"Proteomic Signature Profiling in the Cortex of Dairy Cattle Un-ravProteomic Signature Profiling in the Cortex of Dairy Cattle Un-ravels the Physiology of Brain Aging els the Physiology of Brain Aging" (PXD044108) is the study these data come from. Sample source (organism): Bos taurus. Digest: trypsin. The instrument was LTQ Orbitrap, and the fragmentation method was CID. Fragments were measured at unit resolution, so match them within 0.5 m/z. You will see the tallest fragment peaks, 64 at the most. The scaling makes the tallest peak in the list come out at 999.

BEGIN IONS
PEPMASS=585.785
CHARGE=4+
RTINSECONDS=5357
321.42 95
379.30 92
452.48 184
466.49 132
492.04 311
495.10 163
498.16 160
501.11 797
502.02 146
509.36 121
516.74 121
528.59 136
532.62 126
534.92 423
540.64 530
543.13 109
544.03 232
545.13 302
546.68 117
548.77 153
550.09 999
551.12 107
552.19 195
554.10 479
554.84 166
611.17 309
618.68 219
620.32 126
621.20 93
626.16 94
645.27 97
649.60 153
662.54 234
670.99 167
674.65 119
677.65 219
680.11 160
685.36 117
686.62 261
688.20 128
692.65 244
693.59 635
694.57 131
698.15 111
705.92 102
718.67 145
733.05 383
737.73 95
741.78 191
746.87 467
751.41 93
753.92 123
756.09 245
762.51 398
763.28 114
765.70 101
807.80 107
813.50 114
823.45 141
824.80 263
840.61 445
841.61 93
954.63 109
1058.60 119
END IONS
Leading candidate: AGHLTSIHSSEEHNFINSFGR
Estimated confidence: high
Close rivals: nothing close
Formula: C101H150N32O33
Bond coverage: 5 of 20
Residues the ladder does not order: A1-H8, S9-E11, E12-H13, I16-R21
Peak labels: 550.09 -> b15^3, 501.11 -> b14^3, 693.59 -> y6 or b13^2, 840.61 -> y7, 762.51 -> y13^2, 611.17 -> y10^2, 823.45 -> y7-NH3, 954.63 -> y8, 841.61 -> y7 isotope, 379.30 -> y3 or b4